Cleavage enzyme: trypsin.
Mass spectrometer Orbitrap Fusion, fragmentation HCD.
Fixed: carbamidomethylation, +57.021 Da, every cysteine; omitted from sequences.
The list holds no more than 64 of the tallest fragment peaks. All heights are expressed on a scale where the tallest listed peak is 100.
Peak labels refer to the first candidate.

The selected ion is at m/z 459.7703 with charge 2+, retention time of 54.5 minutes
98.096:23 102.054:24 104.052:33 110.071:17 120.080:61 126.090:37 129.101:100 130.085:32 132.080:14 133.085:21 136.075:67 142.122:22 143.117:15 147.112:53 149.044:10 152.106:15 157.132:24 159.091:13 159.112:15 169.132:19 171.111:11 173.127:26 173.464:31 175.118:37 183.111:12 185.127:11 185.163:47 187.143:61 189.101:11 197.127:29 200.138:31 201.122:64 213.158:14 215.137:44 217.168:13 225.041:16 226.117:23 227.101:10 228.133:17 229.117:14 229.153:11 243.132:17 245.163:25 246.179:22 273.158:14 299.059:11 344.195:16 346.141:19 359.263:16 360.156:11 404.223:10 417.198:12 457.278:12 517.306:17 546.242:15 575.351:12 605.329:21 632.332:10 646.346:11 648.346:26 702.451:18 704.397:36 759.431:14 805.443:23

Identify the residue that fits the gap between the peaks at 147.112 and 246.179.
Measured gap 99.067 versus residue mass 99.068: a match to valine (V).

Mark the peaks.
- y1, 147.112
- y2, 246.179
- y3, 359.263
- y5, 605.329
- y6, 704.397
- y7, 805.443
- b2, 215.137
- y1-H2O, 129.101
- y1-NH3, 130.085
- y2-NH3, 229.153
- b2-H2O, 197.127
- a2, 187.143
- internal VMD, 346.141
- internal MDL, 360.156
- imm(M), 104.052

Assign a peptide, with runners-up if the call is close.
LTVMDLVK
Confidence: firm

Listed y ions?
y1, y2, y3, y5, y6 and y7.

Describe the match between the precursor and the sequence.
The error is +0.5 ppm, given a calculated m/z of 459.7701.

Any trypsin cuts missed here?
No site was missed.

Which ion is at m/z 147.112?
The ion y1 accounts for m/z 147.112: the last residue (K), charge 1+.